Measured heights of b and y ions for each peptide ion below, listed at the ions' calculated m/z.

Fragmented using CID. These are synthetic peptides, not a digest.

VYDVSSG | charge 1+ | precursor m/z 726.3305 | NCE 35
250.103(3) "y3"
263.139(8) "b2"
349.172(4) "y4"
378.166(87) "b3"
464.199(13) "y5"
477.234(100) "b4"
564.266(67) "b5"
627.262(2) "y6"
651.298(71) "b6"

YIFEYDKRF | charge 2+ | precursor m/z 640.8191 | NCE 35
277.155(33) "b2"
283.158(3) "y4^2"
322.187(8) "y2"
364.690(5) "y5^2"
424.223(8) "b3"
429.211(9) "y6^2"
450.282(89) "y3"
502.745(100) "y7^2"
553.266(8) "b4"
558.280(46) "b8^2"
559.287(20) "y8^2"
565.309(17) "y4"
716.329(3) "b5"
728.373(38) "y5"
831.356(61) "b6"
857.415(37) "y6"
1004.484(65) "y7"
1115.552(4) "b8"
1117.568(2) "y8"

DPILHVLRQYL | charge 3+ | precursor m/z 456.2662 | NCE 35
132.102(1) "y1"
213.087(12) "b2"
288.661(4) "b5^2"
295.165(4) "y2"
326.171(10) "b3"
338.195(3) "b6^2"
396.242(10) "y6^2"
439.255(10) "b4"
464.772(26) "y7^2"
472.787(1) "b8^2"
521.314(49) "y8^2"
536.817(16) "b9^2"
576.314(10) "b5"
577.856(100) "y9^2"
618.348(14) "b10^2"
626.382(10) "y10^2"
675.382(3) "b6"
692.409(16) "y5"
791.477(9) "y6"